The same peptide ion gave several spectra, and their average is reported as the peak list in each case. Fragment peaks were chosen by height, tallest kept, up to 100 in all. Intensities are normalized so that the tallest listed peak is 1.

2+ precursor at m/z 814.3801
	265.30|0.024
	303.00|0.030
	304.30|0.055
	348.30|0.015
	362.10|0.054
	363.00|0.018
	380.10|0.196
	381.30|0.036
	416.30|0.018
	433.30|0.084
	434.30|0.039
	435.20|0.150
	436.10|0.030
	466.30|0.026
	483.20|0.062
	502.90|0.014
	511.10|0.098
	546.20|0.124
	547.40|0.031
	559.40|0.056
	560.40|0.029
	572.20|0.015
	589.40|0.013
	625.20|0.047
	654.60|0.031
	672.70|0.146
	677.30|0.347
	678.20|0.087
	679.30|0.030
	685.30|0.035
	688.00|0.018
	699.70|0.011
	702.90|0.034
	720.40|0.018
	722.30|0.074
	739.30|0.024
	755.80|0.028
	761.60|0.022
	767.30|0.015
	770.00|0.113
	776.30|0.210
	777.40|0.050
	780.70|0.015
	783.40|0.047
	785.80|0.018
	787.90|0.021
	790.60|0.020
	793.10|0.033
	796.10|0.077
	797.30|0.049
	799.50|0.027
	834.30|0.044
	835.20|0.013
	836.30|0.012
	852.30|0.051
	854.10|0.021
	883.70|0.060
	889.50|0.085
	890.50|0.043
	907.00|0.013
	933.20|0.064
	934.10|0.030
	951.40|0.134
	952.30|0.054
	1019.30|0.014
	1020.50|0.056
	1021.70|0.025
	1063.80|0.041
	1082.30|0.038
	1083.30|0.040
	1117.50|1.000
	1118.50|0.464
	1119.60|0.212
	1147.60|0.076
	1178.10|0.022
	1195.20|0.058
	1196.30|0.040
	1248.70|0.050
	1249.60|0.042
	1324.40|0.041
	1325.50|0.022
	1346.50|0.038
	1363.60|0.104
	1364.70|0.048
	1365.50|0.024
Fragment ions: 433.30 y3 +EER; 546.20 y4 +L; 677.30 y5 +M; 776.30 y6 +V; 889.50 y7 +L; 1020.50 y8 +M; 1117.50 y9 +P; 559.40 y9++; 1248.70 y10 +M; 1363.60 y11 +D; 380.10 b3 +YTD; 511.10 b4 +M; 739.30 b6 +PM; 852.30 b7 +L; 951.40 b8 +V; 1082.30 b9 +M; 1346.50 y11-NH3; 362.10 b3-H2O; 834.30 b7-H2O; 483.20 a4; 363.00 b3-H2O 13C; 381.30 b3 13C; 678.20 y5 13C; 777.40 y6 13C; 835.20 b7-H2O 13C; 890.50 y7 13C; 952.30 b8 13C; 1118.50 y9 13C; 1249.60 y10 13C; 1364.70 y11 13C
Best hit: YTDMPMLVMLEER - 99%
Modifications: none | Chemical formula: C70H114N16O22S3 | Monoisotopic mass: 1626.7456 Da | Intensity explained: 62% | Backbone bonds with an ion: 9 of 12 | Taxon: Escherichia coli | Residues the ladder does not order: Y1-T2, E11-R13

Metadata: Species sampled: Escherichia coli. Peptide fragmentation: CID. Fragment masses are of low resolution, good to about 0.5 m/z.